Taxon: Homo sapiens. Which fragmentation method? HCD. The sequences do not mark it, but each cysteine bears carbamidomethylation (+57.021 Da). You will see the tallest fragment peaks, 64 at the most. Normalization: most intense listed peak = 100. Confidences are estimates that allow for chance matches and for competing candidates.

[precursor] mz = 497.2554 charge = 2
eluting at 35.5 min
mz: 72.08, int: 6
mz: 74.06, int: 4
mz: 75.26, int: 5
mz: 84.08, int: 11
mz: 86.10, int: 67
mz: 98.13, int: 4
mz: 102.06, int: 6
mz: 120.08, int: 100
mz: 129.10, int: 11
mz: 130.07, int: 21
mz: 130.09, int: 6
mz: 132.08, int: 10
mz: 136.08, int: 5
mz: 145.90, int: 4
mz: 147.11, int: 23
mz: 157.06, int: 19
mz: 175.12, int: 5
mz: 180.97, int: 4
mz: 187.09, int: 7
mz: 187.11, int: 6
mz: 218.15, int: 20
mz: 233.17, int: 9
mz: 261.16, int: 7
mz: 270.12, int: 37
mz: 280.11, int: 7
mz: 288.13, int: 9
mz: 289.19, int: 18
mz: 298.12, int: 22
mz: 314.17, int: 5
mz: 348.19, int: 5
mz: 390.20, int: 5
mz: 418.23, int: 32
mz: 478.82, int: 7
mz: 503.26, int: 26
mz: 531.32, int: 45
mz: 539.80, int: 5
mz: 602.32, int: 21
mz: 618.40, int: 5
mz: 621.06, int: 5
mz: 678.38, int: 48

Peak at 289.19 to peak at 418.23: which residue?
A gap of 129.04 fits glutamine (Q) with deamidation, residue mass 129.04.

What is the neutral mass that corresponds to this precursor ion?
The calculation (m/z − 1.00728) × 2 returns 992.496 Da.

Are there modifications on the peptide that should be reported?
Yes, deamidation on Q5.

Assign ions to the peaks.
147.11 [y1 +K], 218.15 [y2 +A], 289.19 [y3 +A], 418.23 [y4 +Q(deam)], 531.32 [y5 +L], 678.38 [y6 +F], 129.10 [y1-H2O], 130.09 [y1-NH3], 298.12 [b2-H2O], 102.06 [a1], 288.13 [a2], 233.17 [FL-CO internal], 261.16 [FL internal], 314.17 [LQ(deam)A internal], 390.20 [FLQ(deam) internal], 84.08 [imm(K-NH3)], 86.10 [imm(L/I)], 120.08 [imm(F)]

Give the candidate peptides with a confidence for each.
EWFLQ(deam)AAK
Match probability: 0.99
Not ruled out: none